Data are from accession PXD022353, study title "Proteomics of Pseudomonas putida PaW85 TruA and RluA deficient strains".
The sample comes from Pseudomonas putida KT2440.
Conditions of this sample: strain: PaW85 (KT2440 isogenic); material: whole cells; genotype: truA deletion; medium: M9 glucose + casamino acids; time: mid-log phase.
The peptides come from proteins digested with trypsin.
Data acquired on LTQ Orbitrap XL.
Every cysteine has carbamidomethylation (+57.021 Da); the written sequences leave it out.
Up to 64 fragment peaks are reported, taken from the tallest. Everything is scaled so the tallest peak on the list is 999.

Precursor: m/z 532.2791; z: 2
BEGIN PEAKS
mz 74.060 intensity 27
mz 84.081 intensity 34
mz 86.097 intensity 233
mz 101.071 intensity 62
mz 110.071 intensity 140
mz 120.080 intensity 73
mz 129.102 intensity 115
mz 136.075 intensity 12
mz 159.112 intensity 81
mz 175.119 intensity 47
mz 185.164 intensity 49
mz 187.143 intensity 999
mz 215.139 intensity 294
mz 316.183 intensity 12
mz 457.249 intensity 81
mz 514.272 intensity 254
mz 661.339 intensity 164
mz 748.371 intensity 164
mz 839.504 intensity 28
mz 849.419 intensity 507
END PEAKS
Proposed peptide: TITSFGPANR (prob. 50%); or TLTSFGPANR (prob. 50%)
Measured neutral mass: 1062.544 Da
Matched peaks for the first candidate: {"a1+": 74.060, "imm L/I": 86.097, "imm F": 120.080, "y1+": 175.119, "a2+": 187.143, "b2+": 215.139, "b3+": 316.183, "y4+": 457.249, "y5+": 514.272, "y6+": 661.339, "y7+": 748.371, "y8+": 849.419}